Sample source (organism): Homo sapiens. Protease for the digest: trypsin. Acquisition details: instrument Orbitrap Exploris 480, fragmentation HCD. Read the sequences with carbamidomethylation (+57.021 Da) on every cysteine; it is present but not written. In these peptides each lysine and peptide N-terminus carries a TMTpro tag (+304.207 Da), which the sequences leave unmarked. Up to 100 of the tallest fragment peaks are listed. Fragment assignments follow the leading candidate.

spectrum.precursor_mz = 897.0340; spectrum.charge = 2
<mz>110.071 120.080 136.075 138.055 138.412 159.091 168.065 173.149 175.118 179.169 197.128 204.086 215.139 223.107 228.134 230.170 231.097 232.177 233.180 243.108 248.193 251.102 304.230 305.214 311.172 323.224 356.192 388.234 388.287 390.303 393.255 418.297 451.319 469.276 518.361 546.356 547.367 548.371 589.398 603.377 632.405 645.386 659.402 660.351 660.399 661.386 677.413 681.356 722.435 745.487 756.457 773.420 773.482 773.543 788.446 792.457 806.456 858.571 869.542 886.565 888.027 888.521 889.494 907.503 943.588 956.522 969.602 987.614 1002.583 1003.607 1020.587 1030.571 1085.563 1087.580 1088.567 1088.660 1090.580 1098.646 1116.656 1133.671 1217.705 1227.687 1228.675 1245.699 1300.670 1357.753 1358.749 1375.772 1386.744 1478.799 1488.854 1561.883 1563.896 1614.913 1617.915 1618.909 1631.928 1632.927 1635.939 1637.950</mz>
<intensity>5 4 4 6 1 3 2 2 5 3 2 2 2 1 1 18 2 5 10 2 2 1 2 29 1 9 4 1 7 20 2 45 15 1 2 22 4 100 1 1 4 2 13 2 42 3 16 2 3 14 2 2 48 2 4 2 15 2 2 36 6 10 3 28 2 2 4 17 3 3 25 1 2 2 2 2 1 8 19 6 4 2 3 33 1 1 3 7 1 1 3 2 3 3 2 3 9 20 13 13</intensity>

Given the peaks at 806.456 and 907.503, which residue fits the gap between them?
The observed gap, 101.047, agrees with the residue mass of threonine (T), 101.048.

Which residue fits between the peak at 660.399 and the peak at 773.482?
Observed 113.083, residue mass 113.084, matched to leucine or isoleucine (L/I).

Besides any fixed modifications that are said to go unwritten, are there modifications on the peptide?
Modifications to report: none.

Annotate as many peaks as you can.
451.319 = y1 | 548.371 = y2 | 677.413 = y3 | 806.456 = y4 | 907.503 = y5 | 1020.587 = y6 | 1133.671 = y7 | 1375.772 = y9 | 418.297 = b1 | 546.356 = b2 | 660.399 = b3 | 773.482 = b4 | 886.565 = b5 | 987.614 = b6 | 1116.656 = b7 | 1245.699 = b8 | 659.402 = y3-H2O | 788.446 = y4-H2O | 889.494 = y5-H2O | 1002.583 = y6-H2O | 1357.753 = y9-H2O | 1358.749 = y9-NH3 | 756.457 = b4-NH3 | 869.542 = b5-NH3 | 969.602 = b6-H2O | 1098.646 = b7-H2O | 1227.687 = b8-H2O | 1228.675 = b8-NH3 | 390.303 = a1 | 518.361 = a2 | 632.405 = a3 | 745.487 = a4 | 858.571 = a5 | 1088.660 = a7 | 1217.705 = a8 | 888.027 = precursor-H2O(2+) | 888.521 = precursor-NH3(2+) | 197.128 = int. LT-H2O | 215.139 = int. LT | 228.134 = int. NI | 231.097 = int. TE | 243.108 = int. QN | 356.192 = int. QNI | 469.276 = int. QNIL | 305.214 = tag ion

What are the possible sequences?
IQNILTEEPK, very strong

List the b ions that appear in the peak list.
b1, b2, b3, b4, b5, b6, b7 and b8.

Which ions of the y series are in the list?
y1, y2, y3, y4, y5, y6, y7 and y9.

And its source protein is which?
Serum paraoxonase/arylesterase 1 (PON1, P27169), residues 307 to 316.